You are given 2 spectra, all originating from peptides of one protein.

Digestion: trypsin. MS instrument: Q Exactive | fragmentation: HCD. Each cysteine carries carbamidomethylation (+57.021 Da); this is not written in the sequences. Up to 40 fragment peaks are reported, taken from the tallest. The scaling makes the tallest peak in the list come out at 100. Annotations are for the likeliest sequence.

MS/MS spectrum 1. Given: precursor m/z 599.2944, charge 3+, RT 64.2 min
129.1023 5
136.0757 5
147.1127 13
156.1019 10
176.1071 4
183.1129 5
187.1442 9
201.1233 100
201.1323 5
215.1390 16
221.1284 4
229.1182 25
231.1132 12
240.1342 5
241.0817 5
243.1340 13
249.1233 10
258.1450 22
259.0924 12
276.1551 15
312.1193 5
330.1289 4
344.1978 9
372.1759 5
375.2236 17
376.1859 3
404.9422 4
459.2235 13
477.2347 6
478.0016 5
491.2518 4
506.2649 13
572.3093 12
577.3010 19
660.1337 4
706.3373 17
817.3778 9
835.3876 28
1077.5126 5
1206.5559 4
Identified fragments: y1 +K 147.11, y2 +E 276.16, y3 +V 375.22, y4 +M 506.26, y5 +A 577.30, y6 +Q[Deamidated] 706.34, y7 +E 835.39, y9 +EL 1077.51, y10 +E 1206.56, b2 +DI 229.12, b3 +F 376.19, b4 +T 477.23, y1-18 129.10, y2-18 258.15, y7-18 817.38, b4-18 459.22, b5-18 572.31, a2 201.12, internal TL-28 187.14, internal TL 215.14, internal FT-28 221.13, internal FT-18 231.11, internal EE-18 241.08, internal LE 243.13, internal FT 249.12, internal EE 259.09, internal EQ[Deamidated]A-18 312.12, internal EQ[Deamidated]A 330.13, internal LEE 372.18, internal FTLE 491.25
Suggested sequence: DIFTLEELEQ[Deamidated]AMVEK
Estimated confidence: almost certain, 99%

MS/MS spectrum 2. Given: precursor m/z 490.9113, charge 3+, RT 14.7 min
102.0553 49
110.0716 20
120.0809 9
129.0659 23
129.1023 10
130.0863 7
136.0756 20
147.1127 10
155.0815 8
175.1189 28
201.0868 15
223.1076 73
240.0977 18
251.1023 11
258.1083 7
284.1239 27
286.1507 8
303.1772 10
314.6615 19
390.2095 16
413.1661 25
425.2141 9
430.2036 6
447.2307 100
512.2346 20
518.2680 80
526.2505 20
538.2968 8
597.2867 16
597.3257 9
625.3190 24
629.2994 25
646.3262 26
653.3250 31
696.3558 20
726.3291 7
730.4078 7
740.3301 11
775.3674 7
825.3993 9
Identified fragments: y1 +R 175.12, y2 +Q 303.18, y3 +S 390.21, y4 +G 447.23, y5 +A 518.27, y6 +Q 646.33, y7 +E 775.37, b5 512.23, b6 +L 625.32, b7 +A 696.36, b8 +E 825.40, y2-17 286.15, y4-17 430.20, y6-17 629.30, y6-18^2+ 314.66, a6 597.33, internal AG 129.07, internal AE 201.09, internal EQ-18 240.10, internal EQ 258.11, internal PAN[Deamidated] 284.12, internal PAN[Deamidated]E 413.17, internal PAN[Deamidated]EL 526.25, internal PAN[Deamidated]ELA 597.29, Imm-E 102.06
Suggested sequence: VPAN[Deamidated]ELAEQAGSQR
Estimated confidence: highly likely, 90%

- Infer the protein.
  Ketoisovalerate oxidoreductase subunit VorA (VOR) (2-oxoisovalerate oxidoreductase alpha chain) (2-oxoisovalerateferredoxin reductase subunit alpha) (COPRO5265_0787, B5Y8N7, Coprothermobacter proteolyticus).

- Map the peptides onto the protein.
  VPANELAEQAGSQR (112-125), DIFTLEELEQAMVEK (141-155).

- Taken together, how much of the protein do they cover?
  Sequence coverage: 29/182 residues, 16%.